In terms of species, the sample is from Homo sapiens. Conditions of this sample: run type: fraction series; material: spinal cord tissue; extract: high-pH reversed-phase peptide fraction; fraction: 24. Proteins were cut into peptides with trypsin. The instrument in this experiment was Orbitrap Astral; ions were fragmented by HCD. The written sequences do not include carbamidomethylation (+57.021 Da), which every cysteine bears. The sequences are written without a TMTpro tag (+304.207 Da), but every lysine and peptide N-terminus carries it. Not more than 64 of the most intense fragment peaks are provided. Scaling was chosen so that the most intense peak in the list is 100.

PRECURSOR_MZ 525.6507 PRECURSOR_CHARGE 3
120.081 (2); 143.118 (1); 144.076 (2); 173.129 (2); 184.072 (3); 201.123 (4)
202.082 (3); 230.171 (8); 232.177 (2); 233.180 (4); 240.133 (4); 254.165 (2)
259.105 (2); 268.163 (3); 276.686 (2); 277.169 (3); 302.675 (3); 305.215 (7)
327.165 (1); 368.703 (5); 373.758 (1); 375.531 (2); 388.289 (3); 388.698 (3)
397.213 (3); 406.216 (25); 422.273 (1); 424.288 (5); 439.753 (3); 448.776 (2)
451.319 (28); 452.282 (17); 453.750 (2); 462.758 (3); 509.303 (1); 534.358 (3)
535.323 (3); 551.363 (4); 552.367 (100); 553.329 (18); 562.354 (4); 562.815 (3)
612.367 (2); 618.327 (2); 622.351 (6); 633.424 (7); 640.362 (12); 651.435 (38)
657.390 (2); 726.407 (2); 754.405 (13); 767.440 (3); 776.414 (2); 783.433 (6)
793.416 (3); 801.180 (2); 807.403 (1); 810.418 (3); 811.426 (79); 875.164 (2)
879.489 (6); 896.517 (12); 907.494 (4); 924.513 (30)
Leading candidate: FTSNGLVTK
Estimated confidence: almost certain
Close rivals: none
Modified residues: only the fixed ones; Monoisotopic mass: 1573.9325 Da; Matched intensity: 77%; Backbone bonds with an ion: 8 of 8; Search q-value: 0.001; Protein match: Cytoplasmic dynein 1 heavy chain 1 (DYNC1H1, Q14204); Neutral mass: 1573.930 Da; Peptide ends: one end was not made by the enzyme
Fragment assignments: 120.08 -> F immonium | 173.13 -> internal VT-CO | 184.07 -> internal SN-H2O | 201.12 -> internal VT | 202.08 -> internal SN | 259.11 -> internal SNG | 276.69 -> y2++ | 305.22 -> tag ion | 373.76 -> y4-H2O++ | 424.29 -> a1 | 451.32 -> y1 | 452.28 -> b1 | 534.36 -> y2-H2O | 535.32 -> b2-H2O | 552.37 -> y2 | 553.33 -> b2 | 612.37 -> a3 | 622.35 -> b3-H2O | 633.42 -> y3-H2O | 640.36 -> b3 | 651.44 -> y3 | 726.41 -> a4 | 754.41 -> b4 | 783.43 -> a5 | 793.42 -> b5-H2O | 811.43 -> b5 | 896.52 -> a6 | 924.51 -> b6